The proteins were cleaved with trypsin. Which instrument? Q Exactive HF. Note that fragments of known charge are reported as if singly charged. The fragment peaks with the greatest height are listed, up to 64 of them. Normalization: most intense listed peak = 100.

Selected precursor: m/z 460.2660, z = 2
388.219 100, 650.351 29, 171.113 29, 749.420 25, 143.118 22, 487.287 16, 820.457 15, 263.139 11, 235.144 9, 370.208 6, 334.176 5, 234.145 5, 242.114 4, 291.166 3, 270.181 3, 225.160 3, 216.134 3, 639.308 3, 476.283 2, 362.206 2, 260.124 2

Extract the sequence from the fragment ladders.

The precursor ion (m/z 460.2660, charge 2+) has a neutral mass of 918.517 Da.

y series, read from the C-terminus, starting from water plus a proton (19.018):
y2 234.145: +215.127 = perhaps K + S (order unknown)
y3 291.166: +57.021 = G
y4 388.219: +97.053 = P
y5 487.287: +99.068 = V
y6 650.351: +163.064 = Y
y7 749.420: +99.069 = V
y8 820.457: +71.037 = A
MH+ - last y ion: 99.07 = V

b ladder, starting at 1.007 for a proton, read from the N-terminus:
b2 171.113: +170.106 = perhaps A + V, or G + L/I (order unknown)
b3 270.181: +99.068 = V

Sequence with mass gaps: VAVYVPG(215.127 Da).

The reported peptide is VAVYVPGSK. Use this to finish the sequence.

Gap 215.127 -> SK (215.127)
Total: 918.517 Da calculated, 918.517 Da from the precursor.

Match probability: 0.99
Peaks accounted for:
mz,ion
143.118,a2
171.113,b2
216.134,y2-H2O
234.145,y2
235.144,y5-H2O²⁺
242.114,internal PGS
263.139,internal VY
270.181,b3
291.166,y3
334.176,internal AVY
362.206,internal VYV
370.208,y4-H2O
388.219,y4
487.287,y5
650.351,y6
749.420,y7
820.457,y8